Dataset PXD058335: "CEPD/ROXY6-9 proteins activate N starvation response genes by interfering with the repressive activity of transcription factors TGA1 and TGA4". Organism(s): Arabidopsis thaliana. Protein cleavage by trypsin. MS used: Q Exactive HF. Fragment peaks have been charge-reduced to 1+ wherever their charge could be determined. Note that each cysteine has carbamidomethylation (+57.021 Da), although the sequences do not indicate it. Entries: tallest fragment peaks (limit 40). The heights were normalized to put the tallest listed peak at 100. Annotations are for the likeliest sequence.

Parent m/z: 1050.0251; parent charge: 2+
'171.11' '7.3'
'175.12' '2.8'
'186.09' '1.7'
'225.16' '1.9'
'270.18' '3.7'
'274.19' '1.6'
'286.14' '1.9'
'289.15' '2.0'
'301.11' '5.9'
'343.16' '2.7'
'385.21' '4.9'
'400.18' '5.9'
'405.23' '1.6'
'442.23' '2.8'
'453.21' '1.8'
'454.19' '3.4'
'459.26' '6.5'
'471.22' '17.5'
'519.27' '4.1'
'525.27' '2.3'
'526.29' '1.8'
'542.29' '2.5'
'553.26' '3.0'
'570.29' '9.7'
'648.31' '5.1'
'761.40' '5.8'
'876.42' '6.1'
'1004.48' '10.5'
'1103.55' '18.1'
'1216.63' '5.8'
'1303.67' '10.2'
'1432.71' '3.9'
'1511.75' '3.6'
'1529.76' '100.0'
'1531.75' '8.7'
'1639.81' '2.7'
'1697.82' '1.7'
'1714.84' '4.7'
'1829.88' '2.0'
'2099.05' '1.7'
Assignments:
  171.11 b2
  175.12 y1
  186.09 int GQ
  270.18 b3
  274.19 y2
  286.14 int AVD
  301.11 int DGQ
  343.16 int VQD
  385.21 b4
  400.18 int VDGQ
  405.23 y3
  442.23 b5
  519.27 y4
  526.29 int PESIV
  542.29 a6
  553.26 b6-NH3
  570.29 b6
  648.31 y5
  761.40 y6
  876.42 y7
  1004.48 y8
  1103.55 y9
  1216.63 y10
  1303.67 y11
  1432.71 y12
  1511.75 y13-H2O
  1529.76 y13
  1639.81 y14-H2O
  1697.82 y15-NH3
  1714.84 y15
  1829.88 y16
  2099.05 precursor
Ranking:
1) VAVDGQPESIVQDIENMVR - 99%
Elemental formula: C88H147N25O32S; Precursor mass error: -0.4 ppm; Matched intensity: 85%; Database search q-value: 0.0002; Order not shown by the fragments: V1-A2